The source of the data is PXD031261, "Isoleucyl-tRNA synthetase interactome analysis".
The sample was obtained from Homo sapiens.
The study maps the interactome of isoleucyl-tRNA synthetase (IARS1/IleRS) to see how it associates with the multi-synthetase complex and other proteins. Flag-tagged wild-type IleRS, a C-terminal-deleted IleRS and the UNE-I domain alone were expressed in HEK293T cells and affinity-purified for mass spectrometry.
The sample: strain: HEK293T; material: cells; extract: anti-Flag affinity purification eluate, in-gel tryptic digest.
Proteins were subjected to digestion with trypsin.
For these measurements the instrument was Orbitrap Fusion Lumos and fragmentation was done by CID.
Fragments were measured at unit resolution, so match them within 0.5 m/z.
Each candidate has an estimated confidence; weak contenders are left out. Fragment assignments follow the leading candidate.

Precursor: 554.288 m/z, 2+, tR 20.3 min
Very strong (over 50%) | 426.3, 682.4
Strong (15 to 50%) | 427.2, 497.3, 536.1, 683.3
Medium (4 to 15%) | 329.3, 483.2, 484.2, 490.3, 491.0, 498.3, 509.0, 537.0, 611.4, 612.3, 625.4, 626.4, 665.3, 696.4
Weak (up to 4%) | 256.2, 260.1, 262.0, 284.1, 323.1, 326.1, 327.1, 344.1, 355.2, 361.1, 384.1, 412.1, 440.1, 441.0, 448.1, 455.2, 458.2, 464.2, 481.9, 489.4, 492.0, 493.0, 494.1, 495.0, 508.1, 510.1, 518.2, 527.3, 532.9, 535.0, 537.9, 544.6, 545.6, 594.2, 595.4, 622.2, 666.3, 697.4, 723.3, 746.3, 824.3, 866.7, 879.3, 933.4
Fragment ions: 329.3 -> y3, 384.1 -> a4, 426.3 -> y4, 427.2 -> y4 isotope, 483.2 -> b5, 484.2 -> b5 isotope, 490.3 -> y9^2+, 497.3 -> y5, 498.3 -> y5 isotope, 594.2 -> b6-NH3, 611.4 -> b6, 612.3 -> b6 isotope, 625.4 -> y6, 626.4 -> y6 isotope, 665.3 -> b7-NH3, 666.3 -> b7-NH3 isotope, 682.4 -> b7, 683.3 -> b7 isotope, 696.4 -> y7, 697.4 -> y7 isotope, 933.4 -> b10
First choice: GAPWAQAPPGR
Probability: 0.99
Modified residues: none | Calculated mass: 1106.5621 Da | Explained intensity: 70% | Protein match: Ras-associating and dilute domain-containing protein (RADIL, Q96JH8) | Measured neutral mass: 1106.561 Da | Order not fixed by the main ion series: G1-A2, P3-W4, P9-G10